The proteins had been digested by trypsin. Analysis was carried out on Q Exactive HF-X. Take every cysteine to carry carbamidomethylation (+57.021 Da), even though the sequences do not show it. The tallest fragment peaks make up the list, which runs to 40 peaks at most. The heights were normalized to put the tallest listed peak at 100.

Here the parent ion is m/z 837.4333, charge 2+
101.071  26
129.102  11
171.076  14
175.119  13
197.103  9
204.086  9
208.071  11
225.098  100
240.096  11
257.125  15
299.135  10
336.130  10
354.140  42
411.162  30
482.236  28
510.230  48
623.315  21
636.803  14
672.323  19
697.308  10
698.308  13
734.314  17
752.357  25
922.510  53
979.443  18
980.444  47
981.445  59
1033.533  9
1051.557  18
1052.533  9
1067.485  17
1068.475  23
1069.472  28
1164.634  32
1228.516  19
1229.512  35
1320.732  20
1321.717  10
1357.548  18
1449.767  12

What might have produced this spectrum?
1. SHEGVIEPATHNALAK, firm

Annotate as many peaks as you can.
b2 = 225.10, y9 = 922.51, b5 = 510.23, b3 = 354.14, y11 = 1164.63, b4 = 411.16, a5 = 482.24, b7 = 752.36, b6 = 623.32, y13 = 1320.73, b13 2+ = 672.32, y10 = 1051.56, b12 2+ = 636.80, y14 = 1449.77, y1-H2O = 129.10, b3-H2O = 336.13, y10-H2O = 1033.53, a2 = 197.10

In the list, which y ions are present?
y9, y10, y11, y13 and y14.